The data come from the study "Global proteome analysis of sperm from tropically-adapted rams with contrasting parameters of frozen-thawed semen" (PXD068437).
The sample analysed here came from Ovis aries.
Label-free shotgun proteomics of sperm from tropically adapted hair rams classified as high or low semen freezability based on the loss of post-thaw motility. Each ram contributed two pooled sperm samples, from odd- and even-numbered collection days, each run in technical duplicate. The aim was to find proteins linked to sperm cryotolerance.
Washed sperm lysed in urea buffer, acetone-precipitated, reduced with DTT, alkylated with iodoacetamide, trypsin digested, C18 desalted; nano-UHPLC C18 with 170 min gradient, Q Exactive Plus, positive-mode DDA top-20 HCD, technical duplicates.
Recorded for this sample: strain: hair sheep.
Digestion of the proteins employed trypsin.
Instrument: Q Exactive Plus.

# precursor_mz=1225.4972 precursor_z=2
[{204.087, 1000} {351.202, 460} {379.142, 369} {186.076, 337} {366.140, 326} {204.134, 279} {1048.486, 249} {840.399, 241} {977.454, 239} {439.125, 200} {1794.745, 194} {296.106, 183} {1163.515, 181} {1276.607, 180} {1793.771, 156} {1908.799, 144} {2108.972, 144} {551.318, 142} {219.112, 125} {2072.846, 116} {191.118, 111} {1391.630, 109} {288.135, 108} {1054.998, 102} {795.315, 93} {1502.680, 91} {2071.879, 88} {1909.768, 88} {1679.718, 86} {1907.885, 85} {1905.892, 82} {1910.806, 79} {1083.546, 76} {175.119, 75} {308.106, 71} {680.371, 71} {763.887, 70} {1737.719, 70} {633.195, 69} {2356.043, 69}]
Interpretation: AFC[Carbamidomethyl]YDGGC[Carbamidomethyl]QDIDAHC[Carbamidomethyl]ESIFGK (99%)
Modified residues: carbamidomethylation on C3, carbamidomethylation on C8 and carbamidomethylation on C15; Matched intensity: 49%; Bonds covered: 15 of 20; Protein: ADAM metallopeptidase domain 32 (ADAM32, A0AC11CEP7); Residues: 490-510; Organism: Ovis aries; Precursor neutral mass: 2448.980 Da; Residues whose order the peaks leave open: A1-F2, C8-Q9, S17-I18, G20-K21
Peak identities:
[{204.087, 1000}[none] {351.202, 460}[y3] {379.142, 369}[b3] {186.076, 337}[none] {366.140, 326}[none] {204.134, 279}[y2] {1048.486, 249}[y9] {840.399, 241}[y7] {977.454, 239}[y8] {439.125, 200}[none] {1794.745, 194}[none] {296.106, 183}[none] {1163.515, 181}[y10] {1276.607, 180}[y11] {1793.771, 156}[y16] {1908.799, 144}[y17] {2108.972, 144}[none] {551.318, 142}[y5] {219.112, 125}[b2] {2072.846, 116}[none] {191.118, 111}[a2] {1391.630, 109}[y12] {288.135, 108}[none] {1054.998, 102}[none] {795.315, 93}[none] {1502.680, 91}[y13-NH3] {2071.879, 88}[y18] {1909.768, 88}[none] {1679.718, 86}[y14] {1907.885, 85}[none] {1905.892, 82}[none] {1910.806, 79}[none] {1083.546, 76}[none] {175.119, 75}[none] {308.106, 71}[int FC[Carbamidomethyl]] {680.371, 71}[y6] {763.887, 70}[none] {1737.719, 70}[none] {633.195, 69}[none] {2356.043, 69}[none]]